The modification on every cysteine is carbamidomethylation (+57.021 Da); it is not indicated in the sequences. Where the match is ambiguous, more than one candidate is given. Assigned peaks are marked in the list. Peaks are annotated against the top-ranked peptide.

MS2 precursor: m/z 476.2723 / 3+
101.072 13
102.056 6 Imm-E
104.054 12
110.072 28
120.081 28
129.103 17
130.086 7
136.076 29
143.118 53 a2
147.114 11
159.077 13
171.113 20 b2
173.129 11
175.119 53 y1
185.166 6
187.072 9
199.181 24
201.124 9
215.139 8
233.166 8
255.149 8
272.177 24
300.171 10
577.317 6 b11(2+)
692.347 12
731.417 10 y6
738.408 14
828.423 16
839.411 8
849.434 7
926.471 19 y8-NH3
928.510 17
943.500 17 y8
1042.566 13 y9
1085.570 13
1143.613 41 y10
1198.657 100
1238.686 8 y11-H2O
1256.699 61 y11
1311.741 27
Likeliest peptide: AVLTVPDRETAVR
Reliability: very high
Modifications: none; Monoisotopic mass: 1425.7940 Da; Precursor error: +0.8 ppm; Share of listed intensity explained: 39%; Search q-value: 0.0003; From protein: Phthiocerol/phenolphthiocerol synthesis polyketide synthase type I PpsE (ppsE3, A0ABY3ZBR3); Location: 524-536; Neutral mass: 1425.795 Da

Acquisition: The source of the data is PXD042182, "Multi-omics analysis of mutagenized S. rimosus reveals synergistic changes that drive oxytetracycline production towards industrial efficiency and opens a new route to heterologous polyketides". Organism: Streptomyces rimosus subsp. rimosus. Recorded for this sample: material: cells. Proteolytic enzyme: trypsin. The instrument used was Q Exactive HF. Peaks come from MaxQuant's processed lists, in which most multiply charged fragments are given as 1+.